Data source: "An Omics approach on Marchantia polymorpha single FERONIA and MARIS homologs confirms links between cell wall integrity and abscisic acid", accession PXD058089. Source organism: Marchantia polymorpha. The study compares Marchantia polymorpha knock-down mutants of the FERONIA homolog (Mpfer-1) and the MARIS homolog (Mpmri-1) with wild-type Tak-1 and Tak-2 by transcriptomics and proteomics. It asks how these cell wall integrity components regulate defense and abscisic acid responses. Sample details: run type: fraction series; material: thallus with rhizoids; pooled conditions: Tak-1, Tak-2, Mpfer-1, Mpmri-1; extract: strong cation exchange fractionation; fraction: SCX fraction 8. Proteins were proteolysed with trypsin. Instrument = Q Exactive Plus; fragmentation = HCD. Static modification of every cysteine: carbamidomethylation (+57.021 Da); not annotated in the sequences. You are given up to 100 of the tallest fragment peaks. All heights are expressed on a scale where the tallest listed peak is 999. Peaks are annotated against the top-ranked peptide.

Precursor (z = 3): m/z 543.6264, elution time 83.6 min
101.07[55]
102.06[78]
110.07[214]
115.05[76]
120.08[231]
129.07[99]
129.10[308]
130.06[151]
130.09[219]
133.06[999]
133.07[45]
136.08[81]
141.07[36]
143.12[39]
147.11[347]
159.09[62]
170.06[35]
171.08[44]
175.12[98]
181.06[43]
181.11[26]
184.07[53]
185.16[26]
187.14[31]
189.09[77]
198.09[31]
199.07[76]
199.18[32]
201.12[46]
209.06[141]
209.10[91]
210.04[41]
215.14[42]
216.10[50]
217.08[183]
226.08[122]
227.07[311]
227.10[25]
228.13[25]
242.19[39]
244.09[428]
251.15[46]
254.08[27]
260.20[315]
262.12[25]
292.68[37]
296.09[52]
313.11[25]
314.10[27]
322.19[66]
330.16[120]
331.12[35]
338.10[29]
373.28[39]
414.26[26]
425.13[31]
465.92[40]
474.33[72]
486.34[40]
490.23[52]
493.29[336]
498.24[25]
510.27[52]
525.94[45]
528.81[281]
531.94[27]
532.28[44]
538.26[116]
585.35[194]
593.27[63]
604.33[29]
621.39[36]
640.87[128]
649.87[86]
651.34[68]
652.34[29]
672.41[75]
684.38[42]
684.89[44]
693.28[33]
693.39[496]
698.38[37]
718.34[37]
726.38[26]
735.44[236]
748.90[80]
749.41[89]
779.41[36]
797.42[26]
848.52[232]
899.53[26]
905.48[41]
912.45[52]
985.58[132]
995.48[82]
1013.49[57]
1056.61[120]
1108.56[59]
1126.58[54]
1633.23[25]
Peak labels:
101.07,imm(Q)
102.06,imm(E)
110.07,imm(H)
120.08,imm(F)
129.10,y1-H2O
130.09,y1-NH3
147.11,y1
181.11,AH-CO internal
187.14,y3²⁺
189.09,SE-CO internal
199.07,SE-H2O internal
209.10,AH internal
215.14,TI internal
216.10,a2
217.08,SE internal
226.08,b2-H2O
227.07,b2-NH3
228.13,IN internal
242.19,y2-H2O
244.09,b2
251.15,HI internal
260.20,y2
262.12,NF internal
313.11,b3-H2O
314.10,b3-NH3
322.19,LAH internal
330.16,SEL internal
331.12,b3
373.28,y3
474.33,y4
493.29,y8²⁺
528.81,y9²⁺
585.35,y10²⁺
621.39,y5
640.87,y11-H2O²⁺
649.87,y11²⁺
684.38,y12-H2O²⁺
684.89,y12-H2O²⁺+i
693.39,y12²⁺
735.44,y6
748.90,y13-NH3²⁺
749.41,y13-NH3²⁺+i
848.52,y7
985.58,y8
1056.61,y9
Top candidate: DQSELAHINFTILK [near certain, 99%]
Mods: none | Molecular formula: C73H117N19O23 | Monoisotopic mass: 1627.8570 Da | Precursor error: +0.2 ppm | Backbone bonds with an ion: 12 of 13 | Protein match: Nuclear pore complex protein Nup205 (AXG93_977s1120, A0A176WBF7) | Organism: Marchantia polymorpha | Observed mass: 1627.857 Da | Order taken from the database: D1-Q2